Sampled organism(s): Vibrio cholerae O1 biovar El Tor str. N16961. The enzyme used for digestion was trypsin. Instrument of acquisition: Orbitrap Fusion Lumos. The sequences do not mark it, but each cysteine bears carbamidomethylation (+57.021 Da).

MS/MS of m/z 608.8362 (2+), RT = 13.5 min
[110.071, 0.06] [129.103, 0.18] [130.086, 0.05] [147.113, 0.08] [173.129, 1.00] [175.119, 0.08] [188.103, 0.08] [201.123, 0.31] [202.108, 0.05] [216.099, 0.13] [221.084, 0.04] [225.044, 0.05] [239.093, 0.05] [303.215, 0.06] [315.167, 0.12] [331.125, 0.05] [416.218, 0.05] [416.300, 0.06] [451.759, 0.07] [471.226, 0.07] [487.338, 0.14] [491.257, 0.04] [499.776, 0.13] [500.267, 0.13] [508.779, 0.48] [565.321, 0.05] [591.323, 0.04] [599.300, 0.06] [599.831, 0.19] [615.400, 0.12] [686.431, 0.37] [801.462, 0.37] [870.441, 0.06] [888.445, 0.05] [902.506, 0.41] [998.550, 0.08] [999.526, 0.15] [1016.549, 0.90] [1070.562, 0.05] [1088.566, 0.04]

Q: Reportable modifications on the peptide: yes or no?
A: No.

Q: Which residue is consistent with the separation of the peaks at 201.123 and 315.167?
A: The spacing of 114.044 matches asparagine (N), whose residue mass is 114.043.

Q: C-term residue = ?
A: K = lysine.

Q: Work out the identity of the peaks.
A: 129.103 y1-H2O; 130.086 y1-NH3; 147.113 y1; 173.129 a2; 188.103 internal NT-CO; 201.123 b2; 216.099 internal NT; 303.215 y2; 315.167 b3; 331.125 internal NTD; 416.218 b4; 416.300 y3; 451.759 y8(2+); 487.338 y4; 499.776 y9-H2O(2+); 500.267 y9-NH3(2+); 508.779 y9(2+); 565.321 y10(2+); 599.831 precursor-H2O(2+); 615.400 y5; 686.431 y6; 801.462 y7; 902.506 y8; 998.550 y9-H2O; 999.526 y9-NH3; 1016.549 y9; 1070.562 b10

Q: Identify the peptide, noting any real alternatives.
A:
1) SINTDAQALRK, 99%

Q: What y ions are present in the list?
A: y1, y2, y3, y4, y5, y6, y7, y8, y9 and y10.

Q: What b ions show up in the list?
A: b2, b3, b4 and b10.